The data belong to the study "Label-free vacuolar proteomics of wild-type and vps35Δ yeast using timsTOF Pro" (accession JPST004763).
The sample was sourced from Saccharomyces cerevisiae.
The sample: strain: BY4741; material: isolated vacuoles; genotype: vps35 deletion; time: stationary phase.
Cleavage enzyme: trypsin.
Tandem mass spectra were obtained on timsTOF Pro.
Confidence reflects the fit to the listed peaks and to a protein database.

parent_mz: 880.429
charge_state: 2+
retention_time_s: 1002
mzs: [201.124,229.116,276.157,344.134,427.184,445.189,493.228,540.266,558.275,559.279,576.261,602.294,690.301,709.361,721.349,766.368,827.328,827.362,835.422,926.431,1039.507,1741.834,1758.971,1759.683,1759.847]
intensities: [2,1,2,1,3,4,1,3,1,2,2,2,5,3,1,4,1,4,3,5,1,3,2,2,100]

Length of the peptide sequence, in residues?
A total of 15 residues.

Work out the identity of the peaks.
276.16  y2 +EK
576.26  y5 +NAD
690.30  y6 +N
827.36  y7 +H
926.43  y8 +V
1039.51  y9 +L
766.37  y13^2
229.12  b2 +DL
445.19  b4 +DT
558.28  b5 +L
721.35  b6 +Y
427.18  b4-H2O
540.27  b5-H2O
201.12  a2
1759.85  p
493.23  int DTLY

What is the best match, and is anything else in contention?
DLDTLYLVHNNADEK
Probability correct: 0.99

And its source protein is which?
CDC48-associated ubiquitin-like/zinc finger protein 1 (CUZ1, P53899), residues 258 to 272.

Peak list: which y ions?
y2, y5, y6, y7, y8, y9 and y13.

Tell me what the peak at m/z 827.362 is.
That peak, m/z 827.362, is y7: the last 7 residues (HNNADEK), charge 1+.

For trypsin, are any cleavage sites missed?
Missed sites: 0.